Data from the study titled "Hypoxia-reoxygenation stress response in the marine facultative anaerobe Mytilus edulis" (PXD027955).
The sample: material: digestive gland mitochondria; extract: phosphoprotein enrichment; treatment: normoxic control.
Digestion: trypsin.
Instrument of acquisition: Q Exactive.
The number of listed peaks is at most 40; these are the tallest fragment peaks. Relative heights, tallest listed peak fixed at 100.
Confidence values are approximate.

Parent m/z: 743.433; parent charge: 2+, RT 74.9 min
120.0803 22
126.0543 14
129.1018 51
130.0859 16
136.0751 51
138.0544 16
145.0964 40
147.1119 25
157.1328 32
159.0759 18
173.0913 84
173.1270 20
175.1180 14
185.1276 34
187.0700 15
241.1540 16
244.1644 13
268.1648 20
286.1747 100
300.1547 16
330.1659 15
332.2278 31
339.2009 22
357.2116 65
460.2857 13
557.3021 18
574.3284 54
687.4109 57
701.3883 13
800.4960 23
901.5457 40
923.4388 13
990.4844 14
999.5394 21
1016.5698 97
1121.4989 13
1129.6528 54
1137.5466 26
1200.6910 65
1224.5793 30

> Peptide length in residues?
The peptide has 13 residues.

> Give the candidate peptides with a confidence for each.
TAIAIDTIINQK(+57.02)K, probability 0.90

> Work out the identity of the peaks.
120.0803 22 ?
126.0543 14 ?
129.1018 51 y1-18
130.0859 16 y1-17
136.0751 51 ?
138.0544 16 ?
145.0964 40 a2
147.1119 25 y1
157.1328 32 int(AI-28)
159.0759 18 ?
173.0913 84 b2
173.1270 20 ?
175.1180 14 ?
185.1276 34 int(AI)
187.0700 15 ?
241.1540 16 ?
244.1644 13 ?
268.1648 20 b3-18
286.1747 100 b3
300.1547 16 int(AID)
330.1659 15 int(IDT)
332.2278 31 y2
339.2009 22 b4-18
357.2116 65 b4
460.2857 13 y3
557.3021 18 y4-17
574.3284 54 y4
687.4109 57 y5
701.3883 13 ?
800.4960 23 y6
901.5457 40 y7
923.4388 13 ?
990.4844 14 ?
999.5394 21 y8-17
1016.5698 97 y8
1121.4989 13 ?
1129.6528 54 y9
1137.5466 26 ?
1200.6910 65 y10
1224.5793 30 ?

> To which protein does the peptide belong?
ATP synthase subunit alpha (MEDL_55948, A0A8S3UNN8), residues 218 to 230 (not unique: other genes encoding it, 1).